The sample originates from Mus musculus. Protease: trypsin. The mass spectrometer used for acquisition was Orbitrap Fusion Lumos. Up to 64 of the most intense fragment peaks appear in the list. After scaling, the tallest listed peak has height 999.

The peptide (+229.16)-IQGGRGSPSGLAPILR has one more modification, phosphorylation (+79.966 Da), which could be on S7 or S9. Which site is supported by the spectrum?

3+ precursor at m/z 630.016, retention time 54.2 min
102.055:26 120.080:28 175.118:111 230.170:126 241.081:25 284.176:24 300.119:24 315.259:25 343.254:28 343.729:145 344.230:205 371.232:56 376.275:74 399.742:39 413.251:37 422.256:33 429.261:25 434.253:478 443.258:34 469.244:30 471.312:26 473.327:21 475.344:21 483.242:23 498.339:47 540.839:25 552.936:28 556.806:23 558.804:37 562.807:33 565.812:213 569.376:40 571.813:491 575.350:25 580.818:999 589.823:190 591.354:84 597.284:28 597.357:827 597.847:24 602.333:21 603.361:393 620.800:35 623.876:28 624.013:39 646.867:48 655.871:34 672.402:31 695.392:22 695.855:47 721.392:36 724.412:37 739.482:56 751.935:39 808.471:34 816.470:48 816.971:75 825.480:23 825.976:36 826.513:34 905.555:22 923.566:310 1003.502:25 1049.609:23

b7++ at 483.242, y8+ at 826.513 and y9+ at 923.566 will fit S7 but will not fit S9. The modification is assigned to S7: (+229.16)-IQGGRGS(+79.97)PSGLAPILR.

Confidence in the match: very high
Explained peaks: y1+ +R = 175.118 | y4+ +PIL = 498.339 | y5+ +A = 569.376 | y7+ +GL = 739.482 | y8+ +S = 826.513 | y9+ +P = 923.566 | b1+ +(+229.16)-I = 343.254 | b2+ +Q = 471.312 | b5++ +GGR = 371.232 | b6++ +G = 399.742 | b7++ +S(+79.97) = 483.242 | b12++ = 695.855 | y9-H2O+ = 905.555 | y11-H3PO4+ = 1049.609 | y12-H3PO4++ = 603.361 | y15-H3PO4++ = 724.412 | b7-H3PO4++ = 434.253 | b12-H3PO4++ = 646.867 | b13-H3PO4++ = 695.392 | b14-H3PO4++ = 751.935 | b15-H3PO4++ = 808.471 | a1+ = 315.259 | parent-H3PO4+++ = 597.357 | parent-H2O+++ = 624.013 | whole tag = 230.170